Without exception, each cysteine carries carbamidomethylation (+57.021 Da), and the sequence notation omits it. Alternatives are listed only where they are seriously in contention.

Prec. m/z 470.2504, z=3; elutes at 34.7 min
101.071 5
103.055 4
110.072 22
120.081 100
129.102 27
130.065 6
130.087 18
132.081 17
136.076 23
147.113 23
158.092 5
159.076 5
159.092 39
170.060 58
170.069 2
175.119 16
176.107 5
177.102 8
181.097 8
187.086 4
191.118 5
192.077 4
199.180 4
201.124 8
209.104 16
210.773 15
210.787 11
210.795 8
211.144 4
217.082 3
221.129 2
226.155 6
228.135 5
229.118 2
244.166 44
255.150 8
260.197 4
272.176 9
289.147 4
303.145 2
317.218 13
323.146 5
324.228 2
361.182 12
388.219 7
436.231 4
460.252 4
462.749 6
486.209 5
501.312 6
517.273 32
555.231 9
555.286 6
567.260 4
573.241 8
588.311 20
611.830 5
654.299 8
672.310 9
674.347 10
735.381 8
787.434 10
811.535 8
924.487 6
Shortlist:
1) WLNAHLNQDGIK (firm, 99%)
Mods: none | Chemical formula: C63H97N19O18 | Calculated mass: 1407.7259 Da | Precursor mass error: +2.5 ppm | Backbone bonds with an ion: 8 of 11 | Precursor neutral mass: 1407.729 Da | Residues the ladder does not order: N3-A4, N7-D9
Fragment matches: 147.113 is y1 +K | 260.197 is y2 +I | 317.218 is y3 +G | 674.347 is y6 +NQD | 787.434 is y7 +L | 924.487 is y8 +H | 462.749 is y8^2 | 555.286 is y10^2 +NA | 611.830 is y11^2 +L | 129.102 is y1-H2O | 130.087 is y1-NH3 | 303.145 is b5-NH3^2 | 272.176 is a2 | 323.146 is int(NAH) | 436.231 is int(LNAH) | 101.071 is Imm-Q | 110.072 is Imm-H | 159.092 is Imm-W

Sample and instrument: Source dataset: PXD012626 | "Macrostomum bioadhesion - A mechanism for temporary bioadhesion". The sample was obtained from Macrostomum lignano. The protease used was trypsin. Acquisition: HCD on Q Exactive.